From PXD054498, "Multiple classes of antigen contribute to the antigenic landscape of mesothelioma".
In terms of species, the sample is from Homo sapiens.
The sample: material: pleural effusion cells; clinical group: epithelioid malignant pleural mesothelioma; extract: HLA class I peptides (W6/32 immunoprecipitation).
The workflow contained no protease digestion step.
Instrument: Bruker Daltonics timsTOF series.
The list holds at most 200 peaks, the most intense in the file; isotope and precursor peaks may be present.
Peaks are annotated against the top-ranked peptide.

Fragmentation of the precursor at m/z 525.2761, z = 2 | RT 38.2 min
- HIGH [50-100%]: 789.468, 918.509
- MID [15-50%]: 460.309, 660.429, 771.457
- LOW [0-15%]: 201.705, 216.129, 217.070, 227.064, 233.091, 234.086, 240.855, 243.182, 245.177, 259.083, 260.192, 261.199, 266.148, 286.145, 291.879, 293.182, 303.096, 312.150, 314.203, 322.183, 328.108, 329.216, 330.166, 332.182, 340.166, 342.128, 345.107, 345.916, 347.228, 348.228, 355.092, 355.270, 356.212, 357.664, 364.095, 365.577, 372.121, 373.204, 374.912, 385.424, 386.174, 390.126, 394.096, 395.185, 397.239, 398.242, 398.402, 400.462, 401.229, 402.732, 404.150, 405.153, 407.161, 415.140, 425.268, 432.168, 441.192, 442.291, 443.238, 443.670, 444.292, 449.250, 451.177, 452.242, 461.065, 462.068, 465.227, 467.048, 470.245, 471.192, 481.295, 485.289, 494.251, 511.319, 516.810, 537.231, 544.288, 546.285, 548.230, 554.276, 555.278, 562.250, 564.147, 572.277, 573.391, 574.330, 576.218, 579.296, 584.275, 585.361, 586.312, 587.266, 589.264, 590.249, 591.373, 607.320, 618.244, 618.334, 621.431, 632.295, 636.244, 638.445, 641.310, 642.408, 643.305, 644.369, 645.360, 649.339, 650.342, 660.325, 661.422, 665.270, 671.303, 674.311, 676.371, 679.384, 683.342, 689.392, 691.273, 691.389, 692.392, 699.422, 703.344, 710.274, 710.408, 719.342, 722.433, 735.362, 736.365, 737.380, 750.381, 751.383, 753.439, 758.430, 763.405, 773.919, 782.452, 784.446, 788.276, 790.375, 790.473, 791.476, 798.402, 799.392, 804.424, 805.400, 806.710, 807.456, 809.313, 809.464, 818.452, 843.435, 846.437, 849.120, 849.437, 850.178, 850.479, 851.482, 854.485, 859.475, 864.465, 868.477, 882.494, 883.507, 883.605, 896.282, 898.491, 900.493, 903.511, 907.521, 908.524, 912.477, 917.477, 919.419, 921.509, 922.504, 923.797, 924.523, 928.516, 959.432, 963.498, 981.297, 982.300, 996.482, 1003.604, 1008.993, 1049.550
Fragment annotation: y2 at 260.192, y3 at 347.228, y4 at 460.309, y5 at 573.391, y6 at 660.429, y7 at 789.468, y8 at 918.509, b3 at 390.126, b5 at 590.249, b6 at 703.344, b7 at 790.375, y3-H2O at 329.216, y4-H2O at 442.291, y6-H2O at 642.408, y7-H2O at 771.457, y8-H2O at 900.493, b3-H2O at 372.121, a2 at 233.091, a5 at 562.250, precursor at 1049.550, internal SK at 216.129, internal ESL-H2O at 312.150, internal SLL at 314.203, internal ESL at 330.166, y2 isotope at 261.199, y3 isotope at 348.228, y6 isotope at 661.422, y7 isotope at 790.473, y7 2nd isotope at 791.476
Plausible peptides:
- MEESLLSKL, probability 0.99
PTMs: none
Monoisotopic mass: 1048.5474 Da
Mass error: -9.3 ppm
Organism: Homo sapiens
Measured neutral mass: 1048.538 Da
Order taken from the database: K8-L9